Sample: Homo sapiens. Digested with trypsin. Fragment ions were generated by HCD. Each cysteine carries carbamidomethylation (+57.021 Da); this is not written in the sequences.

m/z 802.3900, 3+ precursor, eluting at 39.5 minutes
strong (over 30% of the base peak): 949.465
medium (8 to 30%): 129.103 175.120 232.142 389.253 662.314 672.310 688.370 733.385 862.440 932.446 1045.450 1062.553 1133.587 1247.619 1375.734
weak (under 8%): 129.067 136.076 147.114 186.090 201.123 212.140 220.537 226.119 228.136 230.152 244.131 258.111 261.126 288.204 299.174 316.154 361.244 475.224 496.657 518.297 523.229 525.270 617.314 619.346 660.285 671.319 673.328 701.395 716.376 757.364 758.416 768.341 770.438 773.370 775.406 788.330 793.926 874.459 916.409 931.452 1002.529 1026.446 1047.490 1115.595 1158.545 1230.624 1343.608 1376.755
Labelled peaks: 175.120 y1, 288.204 y2, 389.253 y3, 518.297 y4, 619.346 y5, 733.385 y6, 862.440 y7, 949.465 y8, 475.224 y8 2+, 1062.553 y9, 1133.587 y10, 1247.619 y11, 660.285 b6, 788.330 b7, 916.409 b9, 1045.450 b10, 523.229 b10 2+, 1158.545 b11, 1343.608 b13, 672.310 b13 2+, 716.376 y6-NH3, 931.452 y8-H2O, 932.446 y8-NH3, 1115.595 y10-H2O, 1230.624 y11-NH3, 129.067 internal-GA, 186.090 internal-GQ, 201.123 internal-IS, 228.136 internal-IN, 258.111 internal-QQ[Deamidated], 299.174 internal-INA
Candidate sequences:
#1 KGCQQ[Deamidated]GQGAEINAISENTETLR (confidence 0.50)
#2 KGCQ[Deamidated]QGQGAEINAISENTETLR (confidence 0.45)
#3 KGCQQGQ[Deamidated]GAEINAISENTETLR (confidence 0.05)
The peaks do not settle the modification site.
From protein: Thrombospondin-2 (THBS2, P35442)
Species: Homo sapiens